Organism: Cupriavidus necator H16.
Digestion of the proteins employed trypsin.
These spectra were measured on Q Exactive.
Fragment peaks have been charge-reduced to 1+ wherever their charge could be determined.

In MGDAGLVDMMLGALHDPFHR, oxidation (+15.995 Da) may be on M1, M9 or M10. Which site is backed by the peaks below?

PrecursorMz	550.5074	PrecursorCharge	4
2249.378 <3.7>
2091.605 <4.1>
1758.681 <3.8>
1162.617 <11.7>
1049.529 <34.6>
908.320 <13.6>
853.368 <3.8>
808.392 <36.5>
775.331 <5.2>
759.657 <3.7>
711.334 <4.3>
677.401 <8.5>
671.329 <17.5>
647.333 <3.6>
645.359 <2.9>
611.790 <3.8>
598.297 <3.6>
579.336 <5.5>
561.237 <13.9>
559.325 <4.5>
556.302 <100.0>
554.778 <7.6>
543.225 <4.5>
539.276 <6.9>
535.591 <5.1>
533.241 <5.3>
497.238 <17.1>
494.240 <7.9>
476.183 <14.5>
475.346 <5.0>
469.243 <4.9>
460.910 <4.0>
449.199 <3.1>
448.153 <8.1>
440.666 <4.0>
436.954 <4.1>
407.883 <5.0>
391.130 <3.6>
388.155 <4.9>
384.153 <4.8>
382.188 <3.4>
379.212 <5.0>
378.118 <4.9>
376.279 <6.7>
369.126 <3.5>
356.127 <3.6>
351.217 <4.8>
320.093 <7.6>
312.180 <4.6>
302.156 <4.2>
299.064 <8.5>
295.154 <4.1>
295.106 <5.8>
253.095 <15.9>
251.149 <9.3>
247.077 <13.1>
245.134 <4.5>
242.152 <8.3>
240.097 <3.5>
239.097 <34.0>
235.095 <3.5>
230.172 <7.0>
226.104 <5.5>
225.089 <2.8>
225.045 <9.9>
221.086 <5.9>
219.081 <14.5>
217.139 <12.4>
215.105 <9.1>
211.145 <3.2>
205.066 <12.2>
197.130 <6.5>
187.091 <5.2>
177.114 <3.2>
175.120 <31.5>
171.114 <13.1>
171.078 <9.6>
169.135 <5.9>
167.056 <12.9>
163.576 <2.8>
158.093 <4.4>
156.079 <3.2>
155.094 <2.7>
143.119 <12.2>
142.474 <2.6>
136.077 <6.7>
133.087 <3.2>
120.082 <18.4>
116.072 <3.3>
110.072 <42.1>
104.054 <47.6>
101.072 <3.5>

b(2) at 205.066, b(5) at 448.153 and b(6) at 561.237 will fit M1 but will not fit M9. Judged by b(2) at 205.066, b(5) at 448.153 and b(6) at 561.237, the fit is to M1 and not to M10. The modified residue is M1: M[Oxidation]GDAGLVDMMLGALHDPFHR.

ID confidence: 99%
Fragment assignments: 104.054 = imm(M), 110.072 = imm(H), 120.082 = imm(F), 143.119 = internal-GL-CO, 158.093 = y(1)-NH3, 171.114 = internal-GL, 175.120 = y(1), 205.066 = b(2), 215.105 = internal-VD, 217.139 = internal-ML-CO, 219.081 = internal-DM-CO, 242.152 = internal-AGL, 245.134 = internal-ML, 247.077 = internal-DM, 253.095 = internal-HD, 295.154 = y(2)-NH3, 302.156 = internal-MLG, 312.180 = y(2), 320.093 = b(3), 378.118 = internal-DMM, 379.212 = internal-GALH, 382.188 = internal-PFH, 384.153 = b(5)-CH4SO, 391.130 = b(4), 448.153 = b(5), 497.238 = b(6)-CH4SO, 533.241 = a(6), 539.276 = y(4)-NH3, 543.225 = b(6)-H2O, 556.302 = y(4), 561.237 = b(6), 647.333 = y(11)²⁺, 671.329 = y(5), 711.334 = b(8)-CH4SO, 775.331 = b(8), 808.392 = y(6), 1049.529 = y(9), 1162.617 = y(10)